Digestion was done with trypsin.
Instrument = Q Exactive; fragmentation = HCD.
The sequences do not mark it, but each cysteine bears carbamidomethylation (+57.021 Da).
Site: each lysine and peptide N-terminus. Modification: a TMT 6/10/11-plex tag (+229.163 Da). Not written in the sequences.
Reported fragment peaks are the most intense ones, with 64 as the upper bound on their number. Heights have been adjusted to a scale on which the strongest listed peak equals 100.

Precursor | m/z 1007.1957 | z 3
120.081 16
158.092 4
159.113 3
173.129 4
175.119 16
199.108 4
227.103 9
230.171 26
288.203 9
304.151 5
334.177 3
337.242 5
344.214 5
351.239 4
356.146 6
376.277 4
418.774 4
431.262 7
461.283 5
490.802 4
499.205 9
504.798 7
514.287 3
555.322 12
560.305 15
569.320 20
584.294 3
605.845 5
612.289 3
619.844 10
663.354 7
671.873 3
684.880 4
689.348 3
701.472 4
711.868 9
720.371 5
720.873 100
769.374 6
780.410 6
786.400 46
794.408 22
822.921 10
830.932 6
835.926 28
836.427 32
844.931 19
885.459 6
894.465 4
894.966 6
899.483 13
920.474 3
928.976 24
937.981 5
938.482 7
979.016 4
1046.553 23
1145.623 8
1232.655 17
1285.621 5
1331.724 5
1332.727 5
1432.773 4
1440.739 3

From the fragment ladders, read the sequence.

Precursor at m/z 1007.1957 and 3+, hence neutral mass 3018.565 Da.

y ladder, starting at 19.018 for water plus a proton, read from the C-terminus:
y1 175.119: +156.101 = R
y2 288.203: +113.084 = L/I
y3 431.262: +143.059 = E(+14.02)
y4 560.305: +129.043 = E
y5 689.348: +129.043 = E
y6 786.400: +97.052 = P
y7 899.483: +113.083 = L/I
y8 1046.553: +147.070 = F
y9 1145.623: +99.070 = V
y10 1232.655: +87.032 = S
y11 1331.724: +99.069 = V
y12 1432.773: +101.049 = T
Taking the last y ion from MH+ leaves 1586.80 = an unread stretch

b series, read from the N-terminus, starting from a proton (1.007):
b1 344.214: +343.207 = N with the terminal +229.16
b2 701.472: +357.258 = K(+229.16)
b 1440.739: +739.267 = an unread stretch

Across the two ladders, b 1440.739 to the complement of y 1432.773: 147.07 = F

These steps get as far as NK<gap 739.267>FTVSVFLPEEE(me)LR, leaving the gaps open. L stands for leucine or isoleucine, which have the same mass.

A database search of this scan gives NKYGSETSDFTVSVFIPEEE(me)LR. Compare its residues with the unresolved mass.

- YGSETSD: calculated 739.266, observed 739.267
Its calculated mass is 3018.559 Da, and the precursor gives 3018.565.

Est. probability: 0.85
Other possibilities: NKYGSETSDFTVSVFIPEE(me)ELR (0.05)
Matched peaks for the first candidate:
| m/z | ion |
|---|---|
| 120.081 | imm(F) |
| 158.092 | y1-NH3 |
| 175.119 | y1 |
| 199.108 | int PE-CO |
| 227.103 | int PE |
| 230.171 | whole tag |
| 288.203 | y2 |
| 334.177 | int SVF |
| 344.214 | b1 |
| 351.239 | b2++ |
| 356.146 | int PEE |
| 431.262 | y3 |
| 461.283 | b4++ |
| 499.205 | int PEEE(me) |
| 504.798 | b5++ |
| 560.305 | y4 |
| 569.320 | b6++ |
| 612.289 | int PEEE(me)L |
| 619.844 | b7++ |
| 663.354 | b8++ |
| 689.348 | y5 |
| 701.472 | b2 |
| 711.868 | b9-H2O++ |
| 720.873 | b9++ |
| 769.374 | y6-NH3 |
| 786.400 | y6 |
| 794.408 | b10++ |
| 835.926 | b11-H2O++ |
| 836.427 | b11-H2O++ isotope |
| 844.931 | b11++ |
| 885.459 | b12-H2O++ |
| 894.465 | b12++ |
| 894.966 | b12++ isotope |
| 899.483 | y7 |
| 928.976 | b13-H2O++ |
| 937.981 | b13++ |
| 938.482 | b13++ isotope |
| 1046.553 | y8 |
| 1145.623 | y9 |
| 1232.655 | y10 |
| 1331.724 | y11 |
| 1332.727 | y11 isotope |
| 1432.773 | y12 |
| 1440.739 | b9 |